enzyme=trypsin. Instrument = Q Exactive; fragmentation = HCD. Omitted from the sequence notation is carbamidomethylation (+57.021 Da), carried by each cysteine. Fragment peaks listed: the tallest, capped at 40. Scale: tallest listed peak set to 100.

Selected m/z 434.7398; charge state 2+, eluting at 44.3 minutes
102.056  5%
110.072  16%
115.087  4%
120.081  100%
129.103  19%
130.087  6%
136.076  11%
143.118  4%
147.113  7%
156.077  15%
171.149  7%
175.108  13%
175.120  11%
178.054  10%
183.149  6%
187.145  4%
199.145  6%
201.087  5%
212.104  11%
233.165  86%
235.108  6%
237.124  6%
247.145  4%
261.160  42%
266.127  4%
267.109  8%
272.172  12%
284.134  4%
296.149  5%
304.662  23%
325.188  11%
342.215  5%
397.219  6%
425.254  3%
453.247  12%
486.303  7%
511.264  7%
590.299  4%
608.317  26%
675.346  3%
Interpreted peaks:
- 120.081: imm(F)
- 233.165: a2
- 261.160: b2
- 608.317: y5
- 304.662: y5^2+
- 110.072: imm(H)
- 156.077: y1
- 453.247: int PNLQ
- 212.104: int PN
- 325.188: int LPN
- 267.109: y2-NH3
- 511.264: y4
- 397.219: y3
- 296.149: y5-NH3^2+
- 266.127: y2-H2O
- 284.134: y2
Candidates:
1. FLPNLQH 98%
PTMs: none | Molecular formula: C41H61N11O10 | Monoisotopic mass: 867.4603 Da | Error: +5.5 ppm | Cleavages seen: 5 of 6 | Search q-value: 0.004 | Precursor neutral mass: 867.465 Da | Peptide ends: one end was not made by the enzyme | Order not fixed by the main ion series: F1-L2